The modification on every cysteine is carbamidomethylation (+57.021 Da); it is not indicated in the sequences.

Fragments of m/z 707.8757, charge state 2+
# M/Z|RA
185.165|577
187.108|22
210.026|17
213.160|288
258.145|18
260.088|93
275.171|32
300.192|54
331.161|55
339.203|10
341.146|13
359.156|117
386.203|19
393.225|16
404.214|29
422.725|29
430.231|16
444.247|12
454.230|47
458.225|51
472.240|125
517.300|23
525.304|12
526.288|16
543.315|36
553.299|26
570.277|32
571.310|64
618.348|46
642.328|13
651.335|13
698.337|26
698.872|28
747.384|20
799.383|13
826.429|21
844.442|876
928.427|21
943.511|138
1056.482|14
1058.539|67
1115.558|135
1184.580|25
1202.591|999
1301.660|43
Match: IVSGDVPETLEQK - secure
Modifications: none
Calculated mass: 1413.7351 Da
Error: +1.2 ppm
Share of listed intensity explained: 94%
Backbone bonds with an ion: 11 of 12
Source protein: ATP-dependent Clp protease, ATP-binding subunit (clpC, A0A916NU19)
Position in protein: 227-239
Protein's organism: Dehalococcoides mccartyi
Neutral mass: 1413.737 Da
Order taken from the database: Q12-K13
Peak annotations: 275.171 y2 | 404.214 y3 | 517.300 y4 | 618.348 y5 | 747.384 y6 | 844.442 y7 | 422.725 y7(2+) | 943.511 y8 | 1058.539 y9 | 1115.558 y10 | 1202.591 y11 | 1301.660 y12 | 651.335 y12(2+) | 213.160 b2 | 300.192 b3 | 472.240 b5 | 571.310 b6 | 258.145 y2-17 | 386.203 y3-18 | 826.429 y7-18 | 1184.580 y11-18 | 642.328 y12-18(2+) | 339.203 b4-18 | 454.230 b5-18 | 553.299 b6-18 | 185.165 a2 | 444.247 a5 | 543.315 a6 | 698.872 precursor-18(2+) | 187.108 int. VS | 260.088 int. SGD | 359.156 int. VSGD | 570.277 int. PETLE | 698.337 int. PETLEQ

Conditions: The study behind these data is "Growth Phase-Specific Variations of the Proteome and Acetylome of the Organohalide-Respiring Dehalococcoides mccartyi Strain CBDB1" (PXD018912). Source species: Dehalococcoides mccartyi CBDB1. Sample details: strain: CBDB1; material: cells; medium: carbonate-buffered synthetic medium with acetate, hydrogen and 1,2,3-trichlorobenzene. Protein cleavage by trypsin.